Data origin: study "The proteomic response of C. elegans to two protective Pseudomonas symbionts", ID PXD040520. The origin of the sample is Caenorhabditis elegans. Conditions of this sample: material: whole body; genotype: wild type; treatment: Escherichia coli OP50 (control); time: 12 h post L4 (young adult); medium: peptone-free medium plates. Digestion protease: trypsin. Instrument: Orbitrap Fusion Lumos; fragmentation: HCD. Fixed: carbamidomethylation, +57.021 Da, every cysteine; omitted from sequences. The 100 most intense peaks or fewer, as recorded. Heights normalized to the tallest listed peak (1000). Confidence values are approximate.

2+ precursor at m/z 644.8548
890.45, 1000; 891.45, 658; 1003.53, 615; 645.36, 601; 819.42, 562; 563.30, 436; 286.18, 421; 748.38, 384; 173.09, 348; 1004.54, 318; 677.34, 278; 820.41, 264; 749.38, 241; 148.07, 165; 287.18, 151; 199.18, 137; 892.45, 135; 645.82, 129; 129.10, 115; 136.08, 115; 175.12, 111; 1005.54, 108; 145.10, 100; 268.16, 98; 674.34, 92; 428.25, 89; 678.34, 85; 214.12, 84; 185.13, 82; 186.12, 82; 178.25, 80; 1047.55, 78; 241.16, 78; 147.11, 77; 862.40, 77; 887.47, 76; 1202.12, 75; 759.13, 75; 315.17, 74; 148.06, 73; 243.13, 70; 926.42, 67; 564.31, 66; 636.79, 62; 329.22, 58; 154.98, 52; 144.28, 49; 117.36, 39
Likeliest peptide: TAIIAAANPAYGR (confidence 99%)
Chemical formula: C57H93N17O17; Calculated mass: 1287.6935 Da; Intensity explained: 70%; Backbone bonds with an ion: 8 of 12; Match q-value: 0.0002; Precursor neutral mass: 1287.695 Da; Stretches of unproven order: T1-A2, P9-G12
Peak assignments: 136.08 (Imm-Y); 145.10 (a2); 173.09 (b2); 175.12 (y1); 185.13 (internal AI); 214.12 (internal AAA); 268.16 (b3-H2O); 286.18 (b3); 287.18 (b3 isotope); 563.30 (y5); 677.34 (y6); 678.34 (y6 isotope); 748.38 (y7); 749.38 (y7 isotope); 819.42 (y8); 820.41 (y8 isotope); 890.45 (y9); 891.45 (y9 isotope); 1003.53 (y10); 1004.54 (y10 isotope); 1005.54 (y10 2nd isotope)